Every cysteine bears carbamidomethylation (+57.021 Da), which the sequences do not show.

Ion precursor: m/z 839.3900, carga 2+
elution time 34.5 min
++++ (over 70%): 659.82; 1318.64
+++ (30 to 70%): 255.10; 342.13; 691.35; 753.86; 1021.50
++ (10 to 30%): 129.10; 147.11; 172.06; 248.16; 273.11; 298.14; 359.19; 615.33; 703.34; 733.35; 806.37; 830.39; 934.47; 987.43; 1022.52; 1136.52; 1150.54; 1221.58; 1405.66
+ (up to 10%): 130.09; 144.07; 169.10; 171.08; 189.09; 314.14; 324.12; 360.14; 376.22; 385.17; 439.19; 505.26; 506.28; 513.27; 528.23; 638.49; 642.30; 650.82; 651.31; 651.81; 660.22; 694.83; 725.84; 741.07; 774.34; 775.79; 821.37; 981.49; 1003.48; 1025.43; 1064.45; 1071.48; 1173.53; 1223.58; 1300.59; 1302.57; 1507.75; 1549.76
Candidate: (ac)-ETSPAESKDWEQTK
Probability: 99%
Monoisotopic mass: 1676.7530 Da
Precursor mass error: +7.4 ppm
Cleavages seen: 13 of 13
Protein's organism: Homo sapiens
Measured neutral mass: 1676.765 Da
Order taken from the database: none
Assignments: y1 at 147.11; y2 at 248.16; y3 at 376.22; y4 at 505.26; y5 at 691.35; y6 at 806.37; y7 at 934.47; y8 at 1021.50; y9 at 1150.54; y10 at 1221.58; y11 at 1318.64; y11^2 at 659.82; y12 at 1405.66; y12^2 at 703.34; y13^2 at 753.86; b1 at 172.06; b2 at 273.11; b3 at 360.14; b5 at 528.23; b9 at 987.43; b11 at 1302.57; y1-H2O at 129.10; y1-NH3 at 130.09; y3-NH3 at 359.19; y11-H2O^2 at 650.82; y11-NH3^2 at 651.31; y12-NH3^2 at 694.83; b2-H2O at 255.10; b3-H2O at 342.13; b4-H2O at 439.19; a1 at 144.07; precursor-H2O^2 at 830.39; int PA at 169.10; int TS-H2O at 171.08; int TS at 189.09; int PAE at 298.14; int SPAE at 385.17; int PAESK at 513.27; y11-NH3^2 M+1 at 651.81

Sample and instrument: Species: Homo sapiens. Digestion enzyme: trypsin. Fragmentation used: HCD.